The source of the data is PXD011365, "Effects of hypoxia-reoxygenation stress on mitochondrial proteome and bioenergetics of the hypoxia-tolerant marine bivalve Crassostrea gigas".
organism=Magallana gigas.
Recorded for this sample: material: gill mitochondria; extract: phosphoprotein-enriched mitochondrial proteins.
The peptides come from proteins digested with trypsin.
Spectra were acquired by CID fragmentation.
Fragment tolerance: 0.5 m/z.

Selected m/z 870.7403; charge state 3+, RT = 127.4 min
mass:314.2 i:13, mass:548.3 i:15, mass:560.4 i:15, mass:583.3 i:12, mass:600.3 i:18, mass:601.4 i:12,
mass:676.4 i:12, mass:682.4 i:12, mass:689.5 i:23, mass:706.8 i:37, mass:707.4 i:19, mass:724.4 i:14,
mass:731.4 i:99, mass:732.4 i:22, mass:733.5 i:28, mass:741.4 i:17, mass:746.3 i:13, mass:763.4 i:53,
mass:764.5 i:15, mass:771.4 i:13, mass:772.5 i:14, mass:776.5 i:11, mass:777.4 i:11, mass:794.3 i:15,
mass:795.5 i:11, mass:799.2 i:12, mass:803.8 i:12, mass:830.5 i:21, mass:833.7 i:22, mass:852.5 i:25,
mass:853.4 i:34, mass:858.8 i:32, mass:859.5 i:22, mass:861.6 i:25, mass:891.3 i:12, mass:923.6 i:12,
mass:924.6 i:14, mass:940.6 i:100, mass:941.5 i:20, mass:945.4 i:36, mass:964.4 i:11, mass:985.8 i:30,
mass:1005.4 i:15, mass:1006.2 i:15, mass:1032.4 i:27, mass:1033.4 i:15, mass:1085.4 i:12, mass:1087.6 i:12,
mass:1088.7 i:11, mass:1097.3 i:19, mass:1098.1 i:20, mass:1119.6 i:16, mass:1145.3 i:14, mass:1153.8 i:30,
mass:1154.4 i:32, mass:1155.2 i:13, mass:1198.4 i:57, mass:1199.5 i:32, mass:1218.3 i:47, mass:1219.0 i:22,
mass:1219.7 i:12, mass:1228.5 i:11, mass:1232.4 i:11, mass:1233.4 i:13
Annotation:
706.8,y_14²⁺
724.4,b_12-H2O²⁺
731.4,y_7
732.4,y_7 isotope
733.5,b_12²⁺
763.4,y_15²⁺
794.3,b_6
830.5,y_8
833.7,b_14²⁺
940.6,b_16²⁺
945.4,y_9
1032.4,y_10
1033.4,y_10 isotope
1085.4,b_8
1198.4,b_9
1199.5,b_9 isotope
Candidate sequences:
  VYC[Carbamidomethyl]ENQC[Carbamidomethyl]MLPIGLSDVPGEAMVK (probable)
Modified residues: carbamidomethylation on C3 and carbamidomethylation on C7
Elemental formula: C111H180N28O36S4
Calculated monoisotopic mass: 2609.1998 Da
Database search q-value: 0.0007